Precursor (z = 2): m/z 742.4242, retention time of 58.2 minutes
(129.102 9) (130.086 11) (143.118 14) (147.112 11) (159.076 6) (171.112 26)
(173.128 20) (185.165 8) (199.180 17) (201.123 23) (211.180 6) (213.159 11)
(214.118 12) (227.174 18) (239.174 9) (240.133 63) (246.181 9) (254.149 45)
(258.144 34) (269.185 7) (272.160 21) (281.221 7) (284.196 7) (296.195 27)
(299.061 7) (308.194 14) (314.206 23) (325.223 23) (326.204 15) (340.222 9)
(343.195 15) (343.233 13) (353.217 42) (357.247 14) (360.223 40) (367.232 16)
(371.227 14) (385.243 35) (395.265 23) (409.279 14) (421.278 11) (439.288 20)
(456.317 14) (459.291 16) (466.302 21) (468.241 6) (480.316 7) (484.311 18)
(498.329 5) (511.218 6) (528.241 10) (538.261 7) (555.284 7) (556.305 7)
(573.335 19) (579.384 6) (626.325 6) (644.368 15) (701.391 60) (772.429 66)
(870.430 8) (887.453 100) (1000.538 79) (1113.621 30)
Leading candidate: VASLLIDAGANVNVK
How sure: secure
Modifications: none
Calculated mass: 1482.8406 Da
Matched intensity: 79%
Cleavages seen: 13 of 14
Neutral mass: 1482.834 Da
Annotated peaks:
887.453 → y9
1000.538 → y10
772.429 → y8
240.133 → b3-H2O
701.391 → y7
254.149 → internal-ASL-H2O
353.217 → b4-H2O
360.223 → y3
385.243 → internal-ASLL
258.144 → b3
1113.621 → y11
296.195 → internal-SLL-H2O
171.112 → b2
314.206 → internal-SLL
201.123 → internal-SL
272.160 → internal-ASL
466.302 → b5-H2O
173.128 → internal-SL-CO
573.335 → y5
484.311 → b5
227.174 → internal-LL
199.180 → internal-LL-CO
459.291 → y4
343.195 → y3-NH3
644.368 → y6
456.317 → a5
371.227 → b4
143.118 → a2
343.233 → a4
214.118 → internal-NV
147.112 → y1
130.086 → y1-NH3
246.181 → y2
129.102 → y1-H2O
870.430 → y9-NH3
556.305 → y5-NH3
579.384 → b6-H2O
159.076 → internal-AS

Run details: The sample was sourced from Homo sapiens. Digested with trypsin. Precursor fragmentation: HCD.